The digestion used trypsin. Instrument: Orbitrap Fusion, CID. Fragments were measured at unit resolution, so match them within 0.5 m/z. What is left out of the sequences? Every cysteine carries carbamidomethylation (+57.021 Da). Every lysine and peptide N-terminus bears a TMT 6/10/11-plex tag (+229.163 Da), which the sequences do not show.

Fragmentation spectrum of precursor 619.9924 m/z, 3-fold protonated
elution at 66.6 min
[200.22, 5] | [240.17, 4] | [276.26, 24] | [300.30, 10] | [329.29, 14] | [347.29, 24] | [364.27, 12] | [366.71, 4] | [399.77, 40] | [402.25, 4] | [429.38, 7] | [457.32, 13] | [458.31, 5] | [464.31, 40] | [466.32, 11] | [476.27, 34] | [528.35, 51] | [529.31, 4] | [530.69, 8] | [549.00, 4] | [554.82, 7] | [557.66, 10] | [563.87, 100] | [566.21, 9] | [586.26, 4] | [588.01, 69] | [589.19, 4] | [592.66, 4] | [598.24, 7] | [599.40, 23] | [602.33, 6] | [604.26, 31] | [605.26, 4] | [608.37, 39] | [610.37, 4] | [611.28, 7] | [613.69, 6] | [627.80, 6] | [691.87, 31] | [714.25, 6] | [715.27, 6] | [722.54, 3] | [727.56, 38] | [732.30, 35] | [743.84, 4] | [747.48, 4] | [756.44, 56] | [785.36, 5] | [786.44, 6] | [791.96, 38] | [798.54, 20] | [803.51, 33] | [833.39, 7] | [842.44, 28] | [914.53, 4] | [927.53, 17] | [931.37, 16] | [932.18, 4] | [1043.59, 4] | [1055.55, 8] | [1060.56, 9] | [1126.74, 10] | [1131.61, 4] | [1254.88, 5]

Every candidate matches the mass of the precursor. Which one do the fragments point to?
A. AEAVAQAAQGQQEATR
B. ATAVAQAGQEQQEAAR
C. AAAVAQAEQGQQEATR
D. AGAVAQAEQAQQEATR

D: AGAVAQAEQAQQEATR. Count of matched b and y ions: 10 for A, 3 for B, 10 for C and 24 for D.

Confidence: secure, 99%
Labelled peaks: 276.26 (y_2 +TR); 347.29 (y_3 +A); 476.27 (y_4 +E); 604.26 (y_5 +Q); 732.30 (y_6 +Q); 366.71 (y_6^2); 803.51 (y_7 +A); 402.25 (y_7^2); 931.37 (y_8 +Q); 466.32 (y_8^2); 1060.56 (y_9 +E); 530.69 (y_9^2); 1131.61 (y_10 +A); 566.21 (y_10^2); 429.38 (b_3 +AGA); 599.40 (b_5 +VA); 300.30 (b_5^2); 727.56 (b_6 +Q); 364.27 (b_6^2); 798.54 (b_7 +A); 399.77 (b_7^2); 927.53 (b_8 +E); 464.31 (b_8^2); 1055.55 (b_9 +Q); 1126.74 (b_10 +A); 563.87 (b_10^2); 1254.88 (b_11 +Q); 627.80 (b_11^2); 691.87 (b_12^2 +Q); 756.44 (b_13^2 +E); 791.96 (b_14^2 +A); 842.44 (b_15^2 +T); 329.29 (y_3-H2O); 586.26 (y_5-H2O); 785.36 (y_7-H2O); 786.44 (y_7-NH3); 457.32 (y_8-H2O^2); 554.82 (b_10-H2O^2); 747.48 (b_13-H2O^2); 528.35 (b_4 or b_9^2); 557.66 (y_10-H2O^2 or y_10-NH3^2); 605.26 (y_5 isotope); 932.18 (y_8 isotope)